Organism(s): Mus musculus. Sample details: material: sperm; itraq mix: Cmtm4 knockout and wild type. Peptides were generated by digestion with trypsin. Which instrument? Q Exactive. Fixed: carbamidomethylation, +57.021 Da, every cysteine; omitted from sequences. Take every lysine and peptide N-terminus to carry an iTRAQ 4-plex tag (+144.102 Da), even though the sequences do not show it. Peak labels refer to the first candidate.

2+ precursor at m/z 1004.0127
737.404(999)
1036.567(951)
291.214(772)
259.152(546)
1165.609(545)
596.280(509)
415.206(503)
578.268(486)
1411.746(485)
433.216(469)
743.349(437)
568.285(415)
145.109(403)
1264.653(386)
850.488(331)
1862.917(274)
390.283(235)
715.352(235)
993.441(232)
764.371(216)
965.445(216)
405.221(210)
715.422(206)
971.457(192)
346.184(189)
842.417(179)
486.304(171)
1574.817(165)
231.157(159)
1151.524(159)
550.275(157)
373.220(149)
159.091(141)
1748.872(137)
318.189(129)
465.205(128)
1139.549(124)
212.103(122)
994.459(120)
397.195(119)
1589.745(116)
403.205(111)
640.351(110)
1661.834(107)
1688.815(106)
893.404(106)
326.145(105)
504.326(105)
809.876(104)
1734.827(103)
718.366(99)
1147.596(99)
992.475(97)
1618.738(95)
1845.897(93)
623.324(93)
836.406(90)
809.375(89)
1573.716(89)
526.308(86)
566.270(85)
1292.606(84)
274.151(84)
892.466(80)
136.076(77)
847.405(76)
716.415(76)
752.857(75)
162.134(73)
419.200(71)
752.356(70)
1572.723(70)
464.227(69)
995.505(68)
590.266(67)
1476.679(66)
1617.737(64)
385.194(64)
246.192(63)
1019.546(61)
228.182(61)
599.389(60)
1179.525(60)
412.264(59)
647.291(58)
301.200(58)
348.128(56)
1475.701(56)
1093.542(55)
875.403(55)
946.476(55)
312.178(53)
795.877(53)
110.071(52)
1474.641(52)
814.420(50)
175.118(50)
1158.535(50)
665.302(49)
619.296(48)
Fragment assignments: 291.214 is y1 +K; 390.283 is y2 +V; 504.326 is y3 +N; 715.422 is y5 +PN; 1165.609 is y8 +E(na)WI; 1411.746 is y10 +FV; 1574.817 is y11 +Y; 1661.834 is y12 +S; 1748.872 is y13 +S; 259.152 is b1 +N; 346.184 is b2 +S; 433.216 is b3 +S; 596.280 is b4 +Y; 743.349 is b5 +F; 842.417 is b6 +V; 993.441 is b7 +E(na); 1179.525 is b8 +W; 1292.606 is b9 +I; 1617.737 is b12 +PNN; 1147.596 is y8-H2O; 415.206 is b3-H2O; 578.268 is b4-H2O; 231.157 is a1; 318.189 is a2; 405.221 is a3; 568.285 is a4; 715.352 is a5; 814.420 is a6; 965.445 is a7; 1151.524 is a8; 1589.745 is a12; 995.505 is parent-NH3++; 212.103 is internal PN; 326.145 is internal PNN; 136.076 is imm Y; 159.091 is imm W; 145.109 is tag ion; 1618.738 is b12 iso1
ID: NSSYFVEWIPNNVK with a sodium ion in place of a proton (+21.982 Da) (unlocalised) (very likely)
Neutral mass: 2006.011 Da